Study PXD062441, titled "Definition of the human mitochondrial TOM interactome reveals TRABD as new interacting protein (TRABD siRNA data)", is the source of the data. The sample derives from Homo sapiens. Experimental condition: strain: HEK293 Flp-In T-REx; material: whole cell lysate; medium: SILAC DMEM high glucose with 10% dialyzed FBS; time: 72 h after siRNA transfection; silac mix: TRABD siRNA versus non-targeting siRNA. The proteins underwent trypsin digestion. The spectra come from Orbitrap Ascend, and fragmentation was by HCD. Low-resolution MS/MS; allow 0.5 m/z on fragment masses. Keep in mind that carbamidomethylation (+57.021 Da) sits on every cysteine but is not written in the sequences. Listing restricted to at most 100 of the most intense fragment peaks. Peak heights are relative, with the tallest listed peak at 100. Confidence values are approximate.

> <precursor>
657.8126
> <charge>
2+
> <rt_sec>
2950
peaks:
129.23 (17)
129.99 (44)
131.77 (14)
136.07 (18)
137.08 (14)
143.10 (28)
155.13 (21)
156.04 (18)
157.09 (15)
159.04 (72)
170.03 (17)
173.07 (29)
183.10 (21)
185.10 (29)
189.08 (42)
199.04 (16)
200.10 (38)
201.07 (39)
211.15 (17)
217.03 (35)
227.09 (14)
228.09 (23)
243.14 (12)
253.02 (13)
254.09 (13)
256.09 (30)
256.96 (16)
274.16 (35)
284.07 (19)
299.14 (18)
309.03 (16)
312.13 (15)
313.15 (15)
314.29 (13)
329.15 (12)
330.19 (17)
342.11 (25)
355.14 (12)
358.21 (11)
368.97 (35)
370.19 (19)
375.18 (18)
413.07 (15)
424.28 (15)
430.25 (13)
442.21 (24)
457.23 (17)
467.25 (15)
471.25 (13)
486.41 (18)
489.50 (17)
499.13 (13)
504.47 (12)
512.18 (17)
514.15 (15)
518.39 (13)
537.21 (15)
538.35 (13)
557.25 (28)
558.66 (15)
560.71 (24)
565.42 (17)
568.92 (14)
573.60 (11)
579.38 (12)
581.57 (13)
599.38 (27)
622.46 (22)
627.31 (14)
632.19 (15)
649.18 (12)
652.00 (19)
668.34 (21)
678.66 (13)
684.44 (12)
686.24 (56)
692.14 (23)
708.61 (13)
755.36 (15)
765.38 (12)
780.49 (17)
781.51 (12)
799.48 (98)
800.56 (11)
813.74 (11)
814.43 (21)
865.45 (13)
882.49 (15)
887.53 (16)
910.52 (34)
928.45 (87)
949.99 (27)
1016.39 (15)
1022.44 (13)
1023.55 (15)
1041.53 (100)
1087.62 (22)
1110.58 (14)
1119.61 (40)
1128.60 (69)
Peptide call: WSLELEDQER[+10.0083]
Probability correct: 99%
Modifications: a heavy SILAC label on R10
Formula: C50[13C]6H85N11[15N]4O21
Monoisotopic mass: 1313.6127 Da
Precursor mass error: -1.6 ppm
Explained intensity: 28%
Bonds covered: 8 of 9
Protein match: Nuclear pore glycoprotein p62 (NUP62, P37198)
Stretches of unproven order: Q8-E9
Peak annotations:
ion	m/z
y1	185.10
b2-H2O	256.09
b2	274.16
y3-H2O	424.28
y3	442.21
y4	557.25
y5-H2O	668.34
y5	686.24
y6	799.48
y6 M+1	800.56
y7	928.45
y8-H2O	1023.55
y8	1041.53
y9-H2O	1110.58
y9	1128.60